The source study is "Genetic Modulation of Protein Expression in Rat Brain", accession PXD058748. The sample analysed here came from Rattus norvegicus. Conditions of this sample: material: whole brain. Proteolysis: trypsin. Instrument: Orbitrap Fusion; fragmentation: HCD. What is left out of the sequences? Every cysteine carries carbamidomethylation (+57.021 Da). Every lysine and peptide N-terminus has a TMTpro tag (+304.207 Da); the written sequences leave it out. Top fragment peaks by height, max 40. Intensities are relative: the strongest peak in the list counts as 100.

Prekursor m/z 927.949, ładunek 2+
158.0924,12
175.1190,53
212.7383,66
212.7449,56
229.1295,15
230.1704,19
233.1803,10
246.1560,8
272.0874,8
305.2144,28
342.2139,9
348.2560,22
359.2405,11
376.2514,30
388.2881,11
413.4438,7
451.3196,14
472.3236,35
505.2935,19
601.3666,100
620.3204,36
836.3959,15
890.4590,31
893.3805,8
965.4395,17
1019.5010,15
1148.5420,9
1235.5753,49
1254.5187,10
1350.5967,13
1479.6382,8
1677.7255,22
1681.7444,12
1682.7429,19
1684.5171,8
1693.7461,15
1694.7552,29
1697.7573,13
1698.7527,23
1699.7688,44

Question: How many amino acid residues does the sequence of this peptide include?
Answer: The peptide has 14 residues.

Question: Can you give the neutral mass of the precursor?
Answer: That works out to 1853.883 Da: (m/z − 1.00728) × 2.

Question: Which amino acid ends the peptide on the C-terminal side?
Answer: Arginine, written R.

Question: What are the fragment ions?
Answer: y1 +R (175.1190), y2 +A (246.1560), y3 +L (359.2405), y4 +I (472.3236), y5 +E (601.3666), y8 +SSD (890.4590), y9 +E (1019.5010), y10 +E (1148.5420), y11 +S (1235.5753), y12 +D (1350.5967), y13 +E (1479.6382), b1 +A (376.2514), b2 +E (505.2935), b3 +D (620.3204), b5 +SE (836.3959), b6 +E (965.4395), b9 +SSD (1254.5187), y1-NH3 (158.0924), y2-NH3 (229.1295), y3-NH3 (342.2139), a1 (348.2560), intact tag (305.2144)

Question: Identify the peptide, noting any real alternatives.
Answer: AEDSEESSDEILAR
How sure: 0.99

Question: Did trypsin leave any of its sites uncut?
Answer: None present.

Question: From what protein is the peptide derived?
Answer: Rap guanine nucleotide exchange factor 5 (Rapgef5, A0A8I6A853), residues 227 to 240.

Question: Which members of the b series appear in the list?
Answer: b1, b2, b3, b5, b6 and b9.

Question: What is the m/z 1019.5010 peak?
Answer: Identity of m/z 1019.5010: y9 - the last 9 residues (ESSDEILAR), charge 1+.